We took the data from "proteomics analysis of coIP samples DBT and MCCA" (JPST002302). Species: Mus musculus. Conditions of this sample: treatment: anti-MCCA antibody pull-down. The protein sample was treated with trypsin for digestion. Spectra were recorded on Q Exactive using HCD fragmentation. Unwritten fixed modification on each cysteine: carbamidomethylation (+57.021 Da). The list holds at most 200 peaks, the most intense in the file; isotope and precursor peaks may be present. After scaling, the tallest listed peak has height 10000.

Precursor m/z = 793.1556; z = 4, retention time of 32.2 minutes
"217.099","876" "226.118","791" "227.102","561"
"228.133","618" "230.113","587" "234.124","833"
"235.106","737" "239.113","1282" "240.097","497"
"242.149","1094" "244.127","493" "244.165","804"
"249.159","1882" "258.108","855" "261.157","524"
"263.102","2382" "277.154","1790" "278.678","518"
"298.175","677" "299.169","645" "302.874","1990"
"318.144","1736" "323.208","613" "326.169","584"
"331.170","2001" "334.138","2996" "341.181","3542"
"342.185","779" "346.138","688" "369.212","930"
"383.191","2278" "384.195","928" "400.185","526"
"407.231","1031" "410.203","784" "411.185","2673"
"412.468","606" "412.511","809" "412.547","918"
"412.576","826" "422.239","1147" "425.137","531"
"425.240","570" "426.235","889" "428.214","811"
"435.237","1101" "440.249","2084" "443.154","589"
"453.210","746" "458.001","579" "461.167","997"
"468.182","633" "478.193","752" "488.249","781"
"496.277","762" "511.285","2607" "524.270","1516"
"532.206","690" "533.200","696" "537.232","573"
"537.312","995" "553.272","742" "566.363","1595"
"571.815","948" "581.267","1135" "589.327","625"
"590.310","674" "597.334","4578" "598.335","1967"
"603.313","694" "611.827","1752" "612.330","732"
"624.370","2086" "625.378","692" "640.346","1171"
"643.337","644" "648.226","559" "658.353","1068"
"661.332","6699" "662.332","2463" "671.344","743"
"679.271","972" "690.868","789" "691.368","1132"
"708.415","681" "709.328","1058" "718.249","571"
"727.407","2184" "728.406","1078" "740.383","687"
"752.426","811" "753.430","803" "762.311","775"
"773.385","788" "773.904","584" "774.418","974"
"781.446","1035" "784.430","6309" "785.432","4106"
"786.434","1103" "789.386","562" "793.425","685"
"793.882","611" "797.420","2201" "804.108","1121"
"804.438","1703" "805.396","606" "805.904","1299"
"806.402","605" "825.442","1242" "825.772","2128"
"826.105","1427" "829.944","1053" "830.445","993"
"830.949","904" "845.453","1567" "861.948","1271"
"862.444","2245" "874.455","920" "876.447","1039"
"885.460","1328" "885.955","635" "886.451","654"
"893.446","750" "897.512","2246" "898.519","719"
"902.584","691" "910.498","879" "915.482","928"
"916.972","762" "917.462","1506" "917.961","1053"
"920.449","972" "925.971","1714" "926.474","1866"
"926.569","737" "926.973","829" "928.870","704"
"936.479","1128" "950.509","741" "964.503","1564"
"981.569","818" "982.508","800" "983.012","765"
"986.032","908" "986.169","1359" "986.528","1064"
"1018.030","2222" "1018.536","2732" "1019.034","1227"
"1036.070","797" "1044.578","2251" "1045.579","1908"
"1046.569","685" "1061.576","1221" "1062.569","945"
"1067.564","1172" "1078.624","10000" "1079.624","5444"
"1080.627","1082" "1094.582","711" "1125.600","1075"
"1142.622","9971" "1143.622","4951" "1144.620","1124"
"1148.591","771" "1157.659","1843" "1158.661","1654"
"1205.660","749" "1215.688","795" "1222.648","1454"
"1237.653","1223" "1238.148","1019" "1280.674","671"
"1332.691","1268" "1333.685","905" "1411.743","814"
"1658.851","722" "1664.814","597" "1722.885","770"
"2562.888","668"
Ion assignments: y3 435.237 | y5 661.332 | y5(2+) 331.170 | y6 774.418 | y7 845.453 | y10 1142.622 | y10(2+) 571.815 | y11(2+) 640.346 | y12(2+) 690.868 | y14(2+) 805.396 | y15 1722.885 | y15(2+) 861.948 | y16(2+) 925.971 | y17(2+) 982.508 | y18(2+) 1018.030 | y19(2+) 1067.564 | y22(2+) 1237.653 | y22(3+) 825.442 | y23(3+) 874.455 | y25(3+) 936.479 | b4 478.193 | y5-CH4SO 597.334 | y5-CH4SO(2+) 299.169 | y9-CH4SO 981.569 | y10-CH4SO 1078.624 | y10-NH3 1125.600 | y11-CH4SO 1215.688 | y15-CH4SO(2+) 829.944 | y16-H2O(2+) 916.972 | y16-NH3(2+) 917.462 | y18-CH4SO(2+) 986.032 | y22-CH4SO(2+) 1205.660 | b3-NH3 346.138 | b4-NH3 461.167 | b5-NH3 532.206 | b6-NH3 679.271 | internal-PSL 298.175 | internal-FDA 334.138 | internal-PDK 341.181 | internal-PSLA 369.212 | internal-PDKV 440.249 | internal-NDTH 468.182 | internal-FPDK 488.249 | internal-PDKVA 511.285 | internal-PDKVAI 624.370 | internal-PDK iso1 342.185 | y5-CH4SO iso1 598.335 | internal-PDKVAI iso1 625.378 | y5 iso1 662.332 | y12(2+) iso1 691.368 | y22(3+) iso1 825.772 | y22(3+) iso2 826.105 | y15-CH4SO(2+) iso1 830.445 | y15-CH4SO(2+) iso2 830.949 | y15(2+) iso1 862.444 | y16-NH3(2+) iso1 917.961 | y16(2+) iso1 926.474 | y16(2+) iso2 926.973 | y17(2+) iso1 983.012 | y18-CH4SO(2+) iso1 986.528 | y18(2+) iso1 1018.536 | y18(2+) iso2 1019.034 | y10-CH4SO iso1 1079.624 | y10-CH4SO iso2 1080.627 | y10 iso1 1143.622 | y10 iso2 1144.620 | y22(2+) iso1 1238.148
Proposed peptide: TNFDAFPDKVAIQLNDTHPSLAIPELM(+15.99)R - 99%
Mods: oxidation on M27 | Formula: C141H221N37O44S | Error: +0.6 ppm | Explained intensity: 49%